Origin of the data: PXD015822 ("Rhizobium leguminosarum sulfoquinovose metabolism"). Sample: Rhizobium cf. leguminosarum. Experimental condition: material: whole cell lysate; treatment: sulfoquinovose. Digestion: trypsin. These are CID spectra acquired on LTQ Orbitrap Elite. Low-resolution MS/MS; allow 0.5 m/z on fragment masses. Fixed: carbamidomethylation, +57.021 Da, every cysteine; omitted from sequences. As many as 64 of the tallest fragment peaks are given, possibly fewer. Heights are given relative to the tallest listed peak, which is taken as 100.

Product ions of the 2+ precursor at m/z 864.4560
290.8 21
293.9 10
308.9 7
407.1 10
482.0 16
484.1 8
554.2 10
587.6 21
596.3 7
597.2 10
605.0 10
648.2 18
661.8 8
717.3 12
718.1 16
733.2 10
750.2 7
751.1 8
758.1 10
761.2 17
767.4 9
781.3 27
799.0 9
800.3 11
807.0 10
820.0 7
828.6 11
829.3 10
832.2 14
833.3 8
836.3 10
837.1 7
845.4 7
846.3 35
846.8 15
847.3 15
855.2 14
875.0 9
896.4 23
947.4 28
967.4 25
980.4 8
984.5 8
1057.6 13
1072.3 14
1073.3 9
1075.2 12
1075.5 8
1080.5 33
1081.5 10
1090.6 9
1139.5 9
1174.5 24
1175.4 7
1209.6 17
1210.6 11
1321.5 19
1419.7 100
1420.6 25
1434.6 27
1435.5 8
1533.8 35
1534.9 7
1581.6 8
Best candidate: HGNPIELADQVFLFK
ID confidence: 99%
Backbone bonds with an ion: 13 of 14 | Observed mass: 1726.897 Da
Ion assignments:
290.8 21 none
293.9 10 y2
308.9 7 b3
407.1 10 y3
482.0 16 none
484.1 8 y8++
554.2 10 y4
587.6 21 b11++
596.3 7 y10-H2O++
597.2 10 none
605.0 10 none
648.2 18 b6
661.8 8 y11++
717.3 12 none
718.1 16 none
733.2 10 none
750.2 7 none
751.1 8 none
758.1 10 none
761.2 17 b7
767.4 9 y13++
781.3 27 y6
799.0 9 none
800.3 11 none
807.0 10 none
820.0 7 none
828.6 11 none
829.3 10 none
832.2 14 b8
833.3 8 b8 isotope
836.3 10 none
837.1 7 none
845.4 7 none
846.3 35 none
846.8 15 none
847.3 15 none
855.2 14 parent-H2O++
875.0 9 none
896.4 23 y7
947.4 28 b9
967.4 25 y8
980.4 8 none
984.5 8 none
1057.6 13 none
1072.3 14 none
1073.3 9 none
1075.2 12 none
1075.5 8 b10
1080.5 33 y9
1081.5 10 y9 isotope
1090.6 9 none
1139.5 9 none
1174.5 24 b11
1175.4 7 b11 isotope
1209.6 17 y10
1210.6 11 y10 isotope
1321.5 19 b12
1419.7 100 y12
1420.6 25 y12 isotope
1434.6 27 b13
1435.5 8 b13 isotope
1533.8 35 y13
1534.9 7 y13 isotope
1581.6 8 b14